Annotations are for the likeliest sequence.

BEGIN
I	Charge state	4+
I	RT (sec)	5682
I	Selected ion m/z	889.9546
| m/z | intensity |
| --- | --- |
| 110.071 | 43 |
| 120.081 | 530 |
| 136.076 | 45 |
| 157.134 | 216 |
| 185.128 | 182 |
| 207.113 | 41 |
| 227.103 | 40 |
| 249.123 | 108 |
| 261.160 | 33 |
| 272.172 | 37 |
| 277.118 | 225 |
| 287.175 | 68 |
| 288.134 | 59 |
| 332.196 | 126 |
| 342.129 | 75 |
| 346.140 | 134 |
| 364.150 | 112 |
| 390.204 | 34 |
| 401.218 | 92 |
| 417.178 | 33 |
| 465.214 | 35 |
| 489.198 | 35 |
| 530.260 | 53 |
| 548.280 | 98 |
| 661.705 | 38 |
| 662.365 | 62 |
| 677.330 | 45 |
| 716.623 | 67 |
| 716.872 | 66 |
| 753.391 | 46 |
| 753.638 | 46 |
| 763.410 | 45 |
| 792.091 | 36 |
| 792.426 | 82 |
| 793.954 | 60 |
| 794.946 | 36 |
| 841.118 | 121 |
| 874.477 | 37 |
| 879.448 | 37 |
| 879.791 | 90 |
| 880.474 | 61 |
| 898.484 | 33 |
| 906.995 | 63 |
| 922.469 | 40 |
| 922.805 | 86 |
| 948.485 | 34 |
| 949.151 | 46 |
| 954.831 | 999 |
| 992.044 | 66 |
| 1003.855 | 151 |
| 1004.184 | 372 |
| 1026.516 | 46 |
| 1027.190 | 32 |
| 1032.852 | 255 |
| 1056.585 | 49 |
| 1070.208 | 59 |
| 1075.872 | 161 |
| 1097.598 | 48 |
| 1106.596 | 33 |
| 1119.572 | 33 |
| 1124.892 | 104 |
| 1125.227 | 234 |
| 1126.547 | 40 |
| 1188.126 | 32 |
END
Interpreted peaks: 272.172 (y2), 874.477 (y8), 793.954 (y14²⁺), 906.995 (y16²⁺), 992.044 (y18²⁺), 661.705 (y18³⁺), 1056.585 (y19²⁺), 792.091 (y21³⁺), 841.118 (y22³⁺), 879.448 (y23³⁺), 922.469 (y24³⁺), 954.831 (y25³⁺), 1003.855 (y26³⁺), 1032.852 (y27³⁺), 1075.872 (y28³⁺), 1124.892 (y29³⁺), 185.128 (b2), 332.196 (b3), 548.280 (b5), 898.484 (y16-NH3²⁺), 1097.598 (y20-NH3²⁺), 530.260 (b5-H2O), 677.330 (b6-H2O), 157.134 (a2), 227.103 (int(PE)), 249.123 (int(TF)), 261.160 (int(LF)), 277.118 (int(FE)), 342.129 (int(PED)), 346.140 (int(FES-H2O)), 364.150 (int(FES)), 390.204 (int(LFE)), 401.218 (int(GVPF)), 489.198 (int(FPED)), 120.081 (F immonium), 136.076 (Y immonium), 792.426 (y21³⁺+i), 922.805 (y24³⁺+i), 1004.184 (y26³⁺+i), 1125.227 (y29³⁺+i)
Possible identities:
* ALFESFPEDFYVEGLPEGVPFRRPSTFGIPR (0.99)
Modified residues: none; Elemental formula: C168H242N40O46; Intensity explained: 82%; Backbone bonds with an ion: 15 of 30; Organism: Homo sapiens

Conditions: Taxonomy: Homo sapiens. Experimental condition: extract: whole proteome; method: triplex SILAC (light/medium/heavy), basic reversed-phase fractionation, Q Exactive; silac mix: light DMSO, medium lenalidomide 1 uM, heavy lenalidomide 10 uM; fraction: 03. The method of fragmentation was HCD.